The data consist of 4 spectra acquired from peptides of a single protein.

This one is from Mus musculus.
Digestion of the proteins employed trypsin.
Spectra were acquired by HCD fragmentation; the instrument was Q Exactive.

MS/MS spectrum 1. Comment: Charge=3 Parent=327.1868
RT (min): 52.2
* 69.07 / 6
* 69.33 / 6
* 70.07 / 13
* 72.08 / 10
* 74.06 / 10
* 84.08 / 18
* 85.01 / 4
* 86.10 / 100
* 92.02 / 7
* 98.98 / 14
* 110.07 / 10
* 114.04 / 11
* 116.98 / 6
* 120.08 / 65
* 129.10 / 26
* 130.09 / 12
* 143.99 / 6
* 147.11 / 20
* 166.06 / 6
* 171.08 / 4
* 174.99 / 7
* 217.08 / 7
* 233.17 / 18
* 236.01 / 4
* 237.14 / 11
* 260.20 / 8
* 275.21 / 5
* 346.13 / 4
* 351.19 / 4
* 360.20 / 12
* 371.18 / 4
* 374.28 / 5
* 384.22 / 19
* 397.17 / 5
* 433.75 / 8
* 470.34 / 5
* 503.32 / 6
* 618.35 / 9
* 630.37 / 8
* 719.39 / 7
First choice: FITDEVKK (99%)
Fragment annotation:
mz,ion
72.08,immonium V
74.06,y1 2+
84.08,immonium K-NH3
86.10,immonium L/I
120.08,immonium F
129.10,y1-H2O
130.09,y1-NH3
147.11,y1
217.08,internal TD
233.17,a2
275.21,y2
346.13,internal TDE
351.19,y6-H2O 2+
360.20,y6 2+
374.28,y3
503.32,y4
618.35,y5
719.39,y6

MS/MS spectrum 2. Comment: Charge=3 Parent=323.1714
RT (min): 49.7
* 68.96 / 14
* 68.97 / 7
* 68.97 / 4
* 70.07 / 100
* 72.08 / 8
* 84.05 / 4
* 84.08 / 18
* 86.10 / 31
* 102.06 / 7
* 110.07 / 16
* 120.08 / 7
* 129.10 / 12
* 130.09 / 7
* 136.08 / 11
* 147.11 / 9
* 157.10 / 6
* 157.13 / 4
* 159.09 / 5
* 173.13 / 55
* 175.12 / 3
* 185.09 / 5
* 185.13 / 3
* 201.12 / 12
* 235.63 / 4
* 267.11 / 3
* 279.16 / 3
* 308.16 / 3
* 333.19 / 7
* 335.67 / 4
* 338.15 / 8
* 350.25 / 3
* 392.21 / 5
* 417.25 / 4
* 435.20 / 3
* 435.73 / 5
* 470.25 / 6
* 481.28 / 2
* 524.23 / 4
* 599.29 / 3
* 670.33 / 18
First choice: PSLAEHWK (99%)
Fragment annotation:
mz,ion
70.07,immonium P
84.05,immonium E-H2O
84.08,immonium K-NH3
86.10,immonium L/I
102.06,immonium E
110.07,immonium H
129.10,y1-H2O
130.09,y1-NH3
147.11,y1
157.10,a2
157.13,internal LA-CO
159.09,immonium W
173.13,internal SL-CO
185.09,b2
185.13,internal LA
201.12,internal SL
235.63,y3 2+
267.11,internal EH
333.19,y2
335.67,y5 2+
338.15,internal AEH
392.21,y6 2+
435.73,y7 2+
470.25,y3
524.23,internal AEHW
599.29,y4
670.33,y5

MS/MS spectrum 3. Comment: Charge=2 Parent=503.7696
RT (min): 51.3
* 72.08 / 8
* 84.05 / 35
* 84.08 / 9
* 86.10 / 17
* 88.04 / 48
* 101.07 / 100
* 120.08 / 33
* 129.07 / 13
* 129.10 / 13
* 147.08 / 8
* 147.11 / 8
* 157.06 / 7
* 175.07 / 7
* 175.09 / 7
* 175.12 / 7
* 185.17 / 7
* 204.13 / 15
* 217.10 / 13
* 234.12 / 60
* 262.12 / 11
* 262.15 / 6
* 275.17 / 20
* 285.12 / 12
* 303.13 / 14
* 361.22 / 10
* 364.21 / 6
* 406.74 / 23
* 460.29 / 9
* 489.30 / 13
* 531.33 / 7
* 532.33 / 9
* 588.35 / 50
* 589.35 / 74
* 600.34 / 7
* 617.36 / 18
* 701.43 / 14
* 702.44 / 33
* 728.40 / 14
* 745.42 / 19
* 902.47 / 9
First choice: NFQQTIAGK (99%)
Fragment annotation:
mz,ion
84.05,immonium Q-NH3
84.08,immonium K-NH3
86.10,immonium L/I
101.07,immonium Q
120.08,immonium F
129.10,y1-H2O
147.11,y1
204.13,y2
234.12,a2
262.12,b2
275.17,y3
364.21,y7-H2O 2+
489.30,y5
600.34,y6-NH3
617.36,y6
728.40,y7-NH3
745.42,y7

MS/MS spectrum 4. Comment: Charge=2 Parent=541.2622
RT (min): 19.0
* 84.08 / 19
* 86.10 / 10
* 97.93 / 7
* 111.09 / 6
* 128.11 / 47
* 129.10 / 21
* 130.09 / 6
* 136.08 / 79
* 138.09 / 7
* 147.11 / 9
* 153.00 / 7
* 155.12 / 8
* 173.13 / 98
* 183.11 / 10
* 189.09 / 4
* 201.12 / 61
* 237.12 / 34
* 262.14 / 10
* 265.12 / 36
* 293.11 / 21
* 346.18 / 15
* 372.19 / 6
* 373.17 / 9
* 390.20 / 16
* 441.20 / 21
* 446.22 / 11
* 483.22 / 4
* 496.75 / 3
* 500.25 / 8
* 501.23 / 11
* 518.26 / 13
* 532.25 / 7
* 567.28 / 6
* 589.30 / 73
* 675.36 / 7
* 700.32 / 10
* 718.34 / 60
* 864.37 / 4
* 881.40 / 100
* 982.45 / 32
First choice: VTYQ[+0.9840]AQQDK (99%)
Fragment annotation:
mz,ion
84.08,immonium K-NH3
129.10,y1-H2O
130.09,y1-NH3
136.08,immonium Y
147.11,y1
173.13,a2
183.11,b2-H2O
201.12,b2
237.12,internal TY-CO
262.14,y2
265.12,internal TY
293.11,internal YQ[+0.9840]
346.18,b3-H2O
372.19,y3-H2O
373.17,y3-NH3
390.20,y3
441.20,y7 2+
483.22,y8-NH3 2+
500.25,y4-H2O
501.23,y4-NH3
518.26,y4
589.30,y5
700.32,y6-H2O
718.34,y6
864.37,y7-NH3
881.40,y7
982.45,y8

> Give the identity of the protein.
Microsomal triglyceride transfer protein large subunit (Mttp, O08601).

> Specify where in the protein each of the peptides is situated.
VTYQAQQDK (176-184), NFQQTIAGK (241-249), PSLAEHWK (302-309), FITDEVKK (515-522).

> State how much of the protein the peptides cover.
The protein has 894 residues and they cover 34 of them (4%).